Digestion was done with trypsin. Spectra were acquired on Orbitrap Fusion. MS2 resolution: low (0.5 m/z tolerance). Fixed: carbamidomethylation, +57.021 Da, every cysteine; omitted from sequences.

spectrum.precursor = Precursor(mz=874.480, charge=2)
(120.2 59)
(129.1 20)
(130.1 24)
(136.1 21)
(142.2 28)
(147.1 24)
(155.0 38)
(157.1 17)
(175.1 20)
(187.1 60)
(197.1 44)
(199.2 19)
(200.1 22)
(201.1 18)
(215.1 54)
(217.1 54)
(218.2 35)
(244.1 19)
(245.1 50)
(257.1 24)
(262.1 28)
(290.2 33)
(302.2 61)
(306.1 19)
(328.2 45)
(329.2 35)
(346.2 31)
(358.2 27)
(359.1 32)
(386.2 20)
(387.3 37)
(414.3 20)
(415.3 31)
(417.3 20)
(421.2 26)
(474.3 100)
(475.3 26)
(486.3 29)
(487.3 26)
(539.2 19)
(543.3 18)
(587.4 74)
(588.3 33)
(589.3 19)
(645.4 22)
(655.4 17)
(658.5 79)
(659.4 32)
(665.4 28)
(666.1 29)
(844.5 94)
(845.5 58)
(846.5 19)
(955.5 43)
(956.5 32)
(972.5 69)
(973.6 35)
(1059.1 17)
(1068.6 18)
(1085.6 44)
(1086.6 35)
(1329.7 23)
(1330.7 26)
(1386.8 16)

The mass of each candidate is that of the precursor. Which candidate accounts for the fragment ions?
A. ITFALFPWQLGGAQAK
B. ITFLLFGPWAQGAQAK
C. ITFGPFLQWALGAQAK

Answer: C

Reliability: almost certain, 99%
Peaks accounted for: {"474.3": "y5", "844.5": "y8", "658.5": "y7", "587.4": "y6", "972.5": "y9", "187.1": "a2", "120.2": "imm F", "845.5": "y8 13C", "215.1": "b2", "328.2": "y3-H2O", "197.1": "b2-H2O", "1085.6": "y10", "1086.6": "y10 13C", "973.6": "y9 13C", "218.2": "y2", "588.3": "y6 13C", "659.4": "y7 13C", "346.2": "y3", "665.4": "y12^2+", "475.3": "y5 13C", "130.1": "y1-NH3", "147.1": "y1", "1329.7": "y12", "200.1": "y2-H2O", "645.4": "b6-H2O", "129.1": "y1-H2O", "417.3": "y4", "1068.6": "y10-NH3", "543.3": "y10^2+", "1386.8": "y13"}